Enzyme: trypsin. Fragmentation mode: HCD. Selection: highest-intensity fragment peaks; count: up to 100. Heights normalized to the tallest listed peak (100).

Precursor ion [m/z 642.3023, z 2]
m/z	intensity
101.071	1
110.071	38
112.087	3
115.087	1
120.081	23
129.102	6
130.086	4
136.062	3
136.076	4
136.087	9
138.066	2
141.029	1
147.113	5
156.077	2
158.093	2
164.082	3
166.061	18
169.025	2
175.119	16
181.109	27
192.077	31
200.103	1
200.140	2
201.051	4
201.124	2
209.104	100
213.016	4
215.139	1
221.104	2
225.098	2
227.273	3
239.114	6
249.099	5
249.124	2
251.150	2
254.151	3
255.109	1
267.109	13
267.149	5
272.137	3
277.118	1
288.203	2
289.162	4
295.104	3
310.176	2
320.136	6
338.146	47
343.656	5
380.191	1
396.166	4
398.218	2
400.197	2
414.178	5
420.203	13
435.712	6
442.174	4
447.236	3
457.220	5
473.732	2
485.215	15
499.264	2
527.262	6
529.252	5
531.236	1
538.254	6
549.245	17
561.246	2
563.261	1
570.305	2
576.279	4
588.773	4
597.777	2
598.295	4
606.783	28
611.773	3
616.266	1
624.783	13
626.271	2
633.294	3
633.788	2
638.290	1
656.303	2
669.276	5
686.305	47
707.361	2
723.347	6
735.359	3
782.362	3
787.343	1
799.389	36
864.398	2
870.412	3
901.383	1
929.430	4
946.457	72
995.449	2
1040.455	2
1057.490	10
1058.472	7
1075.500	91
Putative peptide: AHEFLHEMNR
ID confidence: very strong, 99%
Formula: C55H82N18O16S; Monoisotopic mass: 1282.5877 Da; Residues the ladder does not order: none
Marked peaks: y1 175.119, y2 289.162, y3 420.203, y4 549.245, y5 686.305, y5 2+ 343.656, y6 799.389, y6 2+ 400.197, y7 946.457, y7 2+ 473.732, y8 1075.500, y8 2+ 538.254, y9 2+ 606.783, b2 209.104, b3 338.146, b4 485.215, b5 598.295, b6 735.359, b7 864.398, b8 995.449, y1-NH3 158.093, y2-NH3 272.137, y4-H2O 531.236, y5-NH3 669.276, y6-NH3 782.362, y7-NH3 929.430, y8-H2O 1057.490, y8-NH3 1058.472, y8-H2O 2+ 529.252, y9-H2O 2+ 597.777, b3-H2O 320.136, a2 181.109, a4 457.220, a5 570.305, a6 707.361, parent-H2O 2+ 633.294, parent-NH3 2+ 633.788, internal HE-CO 239.114, internal HE-H2O 249.099, internal EF-CO 249.124, internal LH 251.150, internal HE 267.109, internal EF 277.118, internal LHE 380.191, internal HEF-H2O 396.166, internal FLH 398.218, internal HEF 414.178, internal HEFL 527.262, imm(H) 110.071, imm(R-NH3) 112.087, imm(F) 120.081